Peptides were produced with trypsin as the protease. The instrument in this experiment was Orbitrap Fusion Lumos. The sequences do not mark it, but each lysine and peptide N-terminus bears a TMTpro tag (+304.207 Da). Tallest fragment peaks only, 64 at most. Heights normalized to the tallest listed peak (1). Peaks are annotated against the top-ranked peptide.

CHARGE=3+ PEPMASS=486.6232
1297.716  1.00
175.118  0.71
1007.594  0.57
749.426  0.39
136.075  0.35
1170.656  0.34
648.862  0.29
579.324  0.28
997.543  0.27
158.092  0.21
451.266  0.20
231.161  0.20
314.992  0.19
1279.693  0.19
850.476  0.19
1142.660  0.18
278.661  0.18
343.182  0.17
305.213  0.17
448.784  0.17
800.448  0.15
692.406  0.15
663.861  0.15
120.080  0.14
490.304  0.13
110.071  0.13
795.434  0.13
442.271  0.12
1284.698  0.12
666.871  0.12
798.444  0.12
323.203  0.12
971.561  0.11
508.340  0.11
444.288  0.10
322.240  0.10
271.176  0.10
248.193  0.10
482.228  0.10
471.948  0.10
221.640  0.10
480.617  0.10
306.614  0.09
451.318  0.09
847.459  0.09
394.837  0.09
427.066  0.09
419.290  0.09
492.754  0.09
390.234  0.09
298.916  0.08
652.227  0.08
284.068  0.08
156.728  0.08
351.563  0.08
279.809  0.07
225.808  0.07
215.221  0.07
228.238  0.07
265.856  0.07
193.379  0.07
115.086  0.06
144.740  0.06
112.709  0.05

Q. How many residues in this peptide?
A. It contains 9 residues.

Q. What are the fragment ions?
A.
  175.118 y1
  451.266 y3
  579.324 y4
  692.406 y5
  749.426 y6
  850.476 y7
  997.543 y8
  231.161 b1^2
  1007.594 b6
  1170.656 b7
  158.092 y1-NH3
  271.176 y2-NH3
  1142.660 a7
  480.617 p-H2O^3
  120.080 imm(F)
  136.075 imm(Y)
  305.213 whole tag

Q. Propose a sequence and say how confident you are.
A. RFTGLQYLR
Probability: 99%

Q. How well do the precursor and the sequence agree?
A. With a calculated m/z of 486.6231, the error comes to +0.2 ppm.

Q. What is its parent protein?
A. Lumican (Lum, P51885), residues 227 to 235.